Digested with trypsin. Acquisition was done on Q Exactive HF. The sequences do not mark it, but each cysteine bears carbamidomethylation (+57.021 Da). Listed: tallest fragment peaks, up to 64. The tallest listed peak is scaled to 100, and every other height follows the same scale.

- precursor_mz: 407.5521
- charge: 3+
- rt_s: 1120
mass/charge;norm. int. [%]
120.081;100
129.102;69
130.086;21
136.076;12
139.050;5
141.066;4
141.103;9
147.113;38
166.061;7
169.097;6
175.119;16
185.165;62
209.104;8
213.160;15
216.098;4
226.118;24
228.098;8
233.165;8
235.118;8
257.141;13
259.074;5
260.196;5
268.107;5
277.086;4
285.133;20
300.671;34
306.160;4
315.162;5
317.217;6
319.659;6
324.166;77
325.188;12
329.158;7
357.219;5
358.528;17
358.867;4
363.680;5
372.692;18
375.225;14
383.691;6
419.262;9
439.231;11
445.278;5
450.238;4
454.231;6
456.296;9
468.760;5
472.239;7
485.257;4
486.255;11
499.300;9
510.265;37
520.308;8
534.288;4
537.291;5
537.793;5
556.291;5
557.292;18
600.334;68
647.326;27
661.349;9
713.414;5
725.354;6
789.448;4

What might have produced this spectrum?
FHFKTDQGIK (99%)

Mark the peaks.
- 120.081: imm(F)
- 129.102: y1-H2O
- 130.086: y1-NH3
- 147.113: y1
- 257.141: a2
- 260.196: y2
- 285.133: b2
- 317.217: y3
- 358.528: y9^3+
- 445.278: y4
- 468.760: y8^2+
- 537.291: y9^2+
- 537.793: y9^2+ iso1
- 661.349: b5
- 789.448: y7